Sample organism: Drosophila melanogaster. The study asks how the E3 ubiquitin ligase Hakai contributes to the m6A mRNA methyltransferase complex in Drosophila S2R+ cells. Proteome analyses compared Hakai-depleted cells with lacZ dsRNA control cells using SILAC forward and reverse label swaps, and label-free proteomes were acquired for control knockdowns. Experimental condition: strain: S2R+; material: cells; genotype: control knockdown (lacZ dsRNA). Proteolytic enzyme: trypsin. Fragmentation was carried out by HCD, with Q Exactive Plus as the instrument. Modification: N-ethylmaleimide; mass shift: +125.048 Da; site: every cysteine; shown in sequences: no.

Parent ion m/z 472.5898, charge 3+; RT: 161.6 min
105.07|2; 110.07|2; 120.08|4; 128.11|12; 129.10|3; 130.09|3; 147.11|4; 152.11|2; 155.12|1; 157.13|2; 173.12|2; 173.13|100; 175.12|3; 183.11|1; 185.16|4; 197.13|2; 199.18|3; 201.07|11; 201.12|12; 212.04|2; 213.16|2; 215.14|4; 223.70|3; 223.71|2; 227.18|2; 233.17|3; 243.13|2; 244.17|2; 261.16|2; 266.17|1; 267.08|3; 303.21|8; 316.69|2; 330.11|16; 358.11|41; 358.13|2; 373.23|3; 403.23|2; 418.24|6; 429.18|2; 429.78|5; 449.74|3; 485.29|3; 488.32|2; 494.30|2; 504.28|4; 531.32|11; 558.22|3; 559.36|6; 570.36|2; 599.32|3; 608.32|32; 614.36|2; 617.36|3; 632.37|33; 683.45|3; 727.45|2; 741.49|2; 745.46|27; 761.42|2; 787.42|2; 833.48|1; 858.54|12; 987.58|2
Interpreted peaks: 147.11 [y1] | 303.21 [y2] | 152.11 [y2²⁺] | 418.24 [y3] | 531.32 [y4] | 266.17 [y4²⁺] | 632.37 [y5] | 316.69 [y5²⁺] | 745.46 [y6] | 373.23 [y6²⁺] | 858.54 [y7] | 429.78 [y7²⁺] | 987.58 [y8] | 494.30 [y8²⁺] | 608.32 [y9²⁺] | 201.12 [b2] | 429.18 [b3] | 558.22 [b4] | 129.10 [y1-H2O] | 130.09 [y1-NH3] | 614.36 [y5-H2O] | 727.45 [y6-H2O] | 485.29 [y8-H2O²⁺] | 599.32 [y9-H2O²⁺] | 183.11 [b2-H2O] | 173.13 [a2] | 197.13 [int LT-H2O] | 199.18 [int IL-CO] | 215.14 [int LT] | 227.18 [int IL] | 243.13 [int EI] | 330.11 [int CE-CO] | 358.11 [int CE]
Leading candidate: SICEILTLDRK - firm, 99%
Calculated mass: 1414.7490 Da
Intensity explained: 79%
Taxon: Drosophila melanogaster
Neutral mass: 1414.748 Da
Order taken from the database: S1-I2